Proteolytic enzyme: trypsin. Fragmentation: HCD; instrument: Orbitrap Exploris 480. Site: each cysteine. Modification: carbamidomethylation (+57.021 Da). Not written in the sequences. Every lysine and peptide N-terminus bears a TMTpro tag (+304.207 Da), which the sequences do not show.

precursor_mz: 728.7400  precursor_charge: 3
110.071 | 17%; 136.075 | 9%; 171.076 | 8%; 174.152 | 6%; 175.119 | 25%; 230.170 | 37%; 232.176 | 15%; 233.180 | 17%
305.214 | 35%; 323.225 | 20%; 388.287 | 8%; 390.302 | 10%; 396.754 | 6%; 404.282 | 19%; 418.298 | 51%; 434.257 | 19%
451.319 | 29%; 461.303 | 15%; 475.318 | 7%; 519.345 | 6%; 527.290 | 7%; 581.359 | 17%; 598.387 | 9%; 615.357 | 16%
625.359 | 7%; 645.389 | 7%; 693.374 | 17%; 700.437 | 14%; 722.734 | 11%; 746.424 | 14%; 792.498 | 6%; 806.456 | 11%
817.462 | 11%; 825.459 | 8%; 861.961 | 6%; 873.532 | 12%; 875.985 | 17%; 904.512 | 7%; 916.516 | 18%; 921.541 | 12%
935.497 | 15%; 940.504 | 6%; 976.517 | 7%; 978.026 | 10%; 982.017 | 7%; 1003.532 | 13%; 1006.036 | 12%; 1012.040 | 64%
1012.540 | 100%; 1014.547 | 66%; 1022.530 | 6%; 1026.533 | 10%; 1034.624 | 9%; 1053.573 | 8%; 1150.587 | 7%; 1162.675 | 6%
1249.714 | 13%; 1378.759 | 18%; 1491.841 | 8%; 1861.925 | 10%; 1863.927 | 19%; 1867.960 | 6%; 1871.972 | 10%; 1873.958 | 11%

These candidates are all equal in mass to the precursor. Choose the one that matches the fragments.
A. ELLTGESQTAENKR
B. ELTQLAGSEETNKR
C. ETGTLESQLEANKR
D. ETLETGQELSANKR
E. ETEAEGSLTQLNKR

Result: C, ETGTLESQLEANKR.

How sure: 99%
Fragment annotation:
  305.21 whole tag
  175.12 y1
  434.26 b1
  1378.76 y9
  875.99 y13++
  693.37 b4
  935.50 b6
  746.42 y10++
  1249.71 y8
  921.54 y5
  722.73 precursor-H2O+++
  806.46 b5
  1034.62 y6
  825.46 y12++
  1491.84 y10
  1150.59 b8
  625.36 y8++
  904.51 y5-NH3
  396.75 y4++
  1022.53 b7
  792.50 y4
  1162.68 y7